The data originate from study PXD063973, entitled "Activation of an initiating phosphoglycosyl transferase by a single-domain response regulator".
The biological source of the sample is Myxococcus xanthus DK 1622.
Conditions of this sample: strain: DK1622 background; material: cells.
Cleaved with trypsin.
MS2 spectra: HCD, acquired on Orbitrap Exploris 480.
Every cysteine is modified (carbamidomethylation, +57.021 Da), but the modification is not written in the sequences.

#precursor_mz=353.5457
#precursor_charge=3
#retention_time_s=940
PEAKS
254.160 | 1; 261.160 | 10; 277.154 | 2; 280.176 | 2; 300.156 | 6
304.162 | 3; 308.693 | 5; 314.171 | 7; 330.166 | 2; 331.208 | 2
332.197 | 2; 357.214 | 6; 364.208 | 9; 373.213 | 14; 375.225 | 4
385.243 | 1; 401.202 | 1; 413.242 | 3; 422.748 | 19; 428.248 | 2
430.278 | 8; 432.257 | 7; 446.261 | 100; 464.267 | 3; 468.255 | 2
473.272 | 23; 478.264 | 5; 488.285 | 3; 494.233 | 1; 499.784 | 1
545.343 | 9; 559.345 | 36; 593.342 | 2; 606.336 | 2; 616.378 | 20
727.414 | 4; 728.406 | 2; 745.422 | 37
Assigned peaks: 300.156: internal VEA; 304.162: y2; 308.693: y5^2+; 314.171: internal EAL; 330.166: internal TVE; 364.208: y6-18^2+; 373.213: y6^2+; 401.202: internal TVEA; 413.242: internal VEAL; 422.748: y7^2+; 432.257: y3; 464.267: y8-18^2+; 473.272: y8^2+; 545.343: y4; 616.378: y5; 727.414: y6-18; 745.422: y6
Top candidate: LTVEALKER (confident, 99%)
Modifications: none; Chemical formula: C46H83N13O15; Bonds covered: 7 of 8; From protein: Cyclic nucleotide-binding domain protein (MXAN_6248, Q1CYZ6); Taxon: Myxococcus xanthus